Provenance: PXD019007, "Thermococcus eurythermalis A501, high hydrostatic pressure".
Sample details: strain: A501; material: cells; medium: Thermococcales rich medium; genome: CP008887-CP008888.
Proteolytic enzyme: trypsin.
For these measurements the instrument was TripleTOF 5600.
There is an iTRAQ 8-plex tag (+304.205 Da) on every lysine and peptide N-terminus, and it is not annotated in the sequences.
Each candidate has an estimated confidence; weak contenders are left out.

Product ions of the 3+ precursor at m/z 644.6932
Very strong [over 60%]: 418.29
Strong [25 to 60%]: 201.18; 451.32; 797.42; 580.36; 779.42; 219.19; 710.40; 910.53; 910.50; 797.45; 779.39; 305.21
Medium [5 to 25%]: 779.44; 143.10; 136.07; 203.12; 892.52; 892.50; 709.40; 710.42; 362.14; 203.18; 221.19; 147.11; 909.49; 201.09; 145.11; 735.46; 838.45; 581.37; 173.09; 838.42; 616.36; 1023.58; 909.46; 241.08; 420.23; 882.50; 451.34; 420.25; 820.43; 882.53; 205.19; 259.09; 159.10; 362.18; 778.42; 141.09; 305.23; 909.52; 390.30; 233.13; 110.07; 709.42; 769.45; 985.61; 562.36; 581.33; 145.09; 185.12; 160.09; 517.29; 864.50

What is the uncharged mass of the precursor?
Applying (m/z − 1.00728) × 3 yields 1931.058 Da.

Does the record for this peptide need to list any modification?
No modifications to list.

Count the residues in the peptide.
Number of residues: 11.

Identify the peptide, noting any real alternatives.
IYESLIAEEEK
ID confidence: 99%

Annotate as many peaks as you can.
[(136.07, "imm. Y"), (173.09, "internal AE-CO"), (201.09, "internal AE"), (241.08, "internal EE-H2O"), (259.09, "internal EE"), (390.30, "a1"), (418.29, "b1"), (451.32, "y1"), (562.36, "y2-H2O"), (580.36, "y2"), (709.40, "y3"), (710.40, "b3"), (779.42, "b4-H2O"), (797.42, "b4"), (820.43, "y4-H2O"), (838.45, "y4"), (892.52, "b5-H2O"), (909.49, "y5"), (910.53, "b5"), (1023.58, "b6")]

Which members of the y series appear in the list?
y1, y2, y3, y4 and y5.

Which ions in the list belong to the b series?
b1, b3, b4, b5 and b6.

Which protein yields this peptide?
site-specific DNA-methyltransferase (adenine-specific) (TEU_02250, A0A097QS01), residues 425 to 435.